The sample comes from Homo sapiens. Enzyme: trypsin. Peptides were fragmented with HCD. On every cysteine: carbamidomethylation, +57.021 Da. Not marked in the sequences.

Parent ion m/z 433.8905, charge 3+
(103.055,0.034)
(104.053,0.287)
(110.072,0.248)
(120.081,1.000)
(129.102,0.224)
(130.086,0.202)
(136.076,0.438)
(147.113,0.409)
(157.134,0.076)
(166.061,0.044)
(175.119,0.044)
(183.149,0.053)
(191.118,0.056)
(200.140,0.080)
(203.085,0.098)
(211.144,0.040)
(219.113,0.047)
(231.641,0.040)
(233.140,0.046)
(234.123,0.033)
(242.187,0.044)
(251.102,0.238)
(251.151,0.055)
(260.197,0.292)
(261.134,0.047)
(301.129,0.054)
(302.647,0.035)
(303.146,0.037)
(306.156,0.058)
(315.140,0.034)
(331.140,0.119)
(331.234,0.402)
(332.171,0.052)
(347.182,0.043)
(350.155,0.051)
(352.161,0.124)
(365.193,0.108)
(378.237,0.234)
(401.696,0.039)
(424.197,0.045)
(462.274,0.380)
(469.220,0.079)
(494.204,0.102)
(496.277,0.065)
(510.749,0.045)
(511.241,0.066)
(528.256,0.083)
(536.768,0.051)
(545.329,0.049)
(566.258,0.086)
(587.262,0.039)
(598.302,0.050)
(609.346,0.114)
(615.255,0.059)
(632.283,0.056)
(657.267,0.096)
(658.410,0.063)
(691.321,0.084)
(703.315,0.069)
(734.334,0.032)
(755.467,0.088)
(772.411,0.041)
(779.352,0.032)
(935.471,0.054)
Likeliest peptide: NIHYYFMALK
Certainty: secure
Runners-up: none
PTMs: none | Chemical formula: C63H90N14O14S | Calculated mass: 1298.6482 Da | Intensity explained: 65% | Protein match: Histone-lysine N-methyltransferase SETD2 (SETD2, Q9BYW2) | Protein positions: 1601-1610 | Observed mass: 1298.650 Da | Residues the ladder does not order: N1-I2
Annotation:
- imm(F), 120.081
- imm(Y), 136.076
- y1, 147.113
- y3, 331.234
- y4, 462.274
- y2, 260.197
- imm(M), 104.053
- imm(H), 110.072
- y1-H2O, 129.102
- y1-NH3, 130.086
- y5, 609.346
- b3, 365.193
- internal MA, 203.085
- b5, 691.321
- b4, 528.256
- a2, 200.140
- internal IH, 251.151
- y7, 935.471
- internal HY, 301.129
- internal FMA, 350.155
- y8++, 536.768
- y2-H2O, 242.187
- b3-H2O, 347.182
- y6, 772.411
- y4++, 231.641